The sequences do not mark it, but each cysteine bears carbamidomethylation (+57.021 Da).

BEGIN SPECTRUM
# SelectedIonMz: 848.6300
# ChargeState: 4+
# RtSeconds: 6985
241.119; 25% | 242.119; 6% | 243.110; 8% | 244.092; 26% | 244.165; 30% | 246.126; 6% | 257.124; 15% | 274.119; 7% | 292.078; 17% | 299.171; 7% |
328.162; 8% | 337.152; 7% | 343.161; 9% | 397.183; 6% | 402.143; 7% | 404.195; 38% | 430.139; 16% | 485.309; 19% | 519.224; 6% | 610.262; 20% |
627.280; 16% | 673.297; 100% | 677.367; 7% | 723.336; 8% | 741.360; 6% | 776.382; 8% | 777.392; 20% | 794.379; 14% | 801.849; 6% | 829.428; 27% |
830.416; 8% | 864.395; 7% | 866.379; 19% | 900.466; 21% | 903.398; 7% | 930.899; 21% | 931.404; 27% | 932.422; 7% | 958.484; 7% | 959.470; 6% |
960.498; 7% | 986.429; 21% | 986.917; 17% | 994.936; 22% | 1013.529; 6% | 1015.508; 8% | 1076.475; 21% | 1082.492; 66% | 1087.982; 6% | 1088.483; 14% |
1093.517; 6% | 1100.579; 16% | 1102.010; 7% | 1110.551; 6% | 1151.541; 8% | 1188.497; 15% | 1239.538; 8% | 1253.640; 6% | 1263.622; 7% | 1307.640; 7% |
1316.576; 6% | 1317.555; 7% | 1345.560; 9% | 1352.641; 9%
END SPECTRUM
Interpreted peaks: y_2 = 244.165 | y_3 = 404.195 | y_4 = 519.224 | y_6 = 673.297 | y_6^2+ = 337.152 | y_8 = 903.398 | y_13 = 1345.560 | y_15^2+ = 801.849 | y_16^2+ = 866.379 | y_17^2+ = 930.899 | y_18^2+ = 994.936 | y_19^2+ = 1087.982 | y_21^2+ = 1188.497 | b_8 = 627.280 | b_11 = 958.484 | b_12 = 1015.508 | y_18-NH3^2+ = 986.429 | y_24-NH3^2+ = 1317.555 | b_8-NH3 = 610.262 | b_9-NH3 = 723.336 | b_10-NH3 = 794.379 | int GGQ = 243.110 | int SW-CO = 246.126 | int GQA = 257.124 | int SW = 274.119 | int NAL = 299.171 | int GQAA = 328.162 | int PGDC = 430.139 | y_17^2+ iso1 = 931.404 | y_19^2+ iso1 = 1088.483
Proposed peptides:
* GGGQAANALAFGNSWQEETRPGCGATEPGDCPK selected as M+1 - highly likely
Mods: only the fixed ones
Elemental formula: C140H212N44O51S2
Matched intensity: 53%
Protein match: IgGFc-binding protein (FCGBP, Q9Y6R7)
Location: 1018-1050
Residues whose order the peaks leave open: G1-A8, L9-F11, N13-S14, T19-R20, P21-A25, T26-E27, P28-G29, P32-K33

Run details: In terms of species, the sample is from Homo sapiens. Sample conditions: material: colon mucosa biopsy (sigmoid); clinical group: healthy control; method: nanoLC C18, Q Exactive Plus, positive DDA, label-free. Digest: trypsin. Fragmentation | HCD.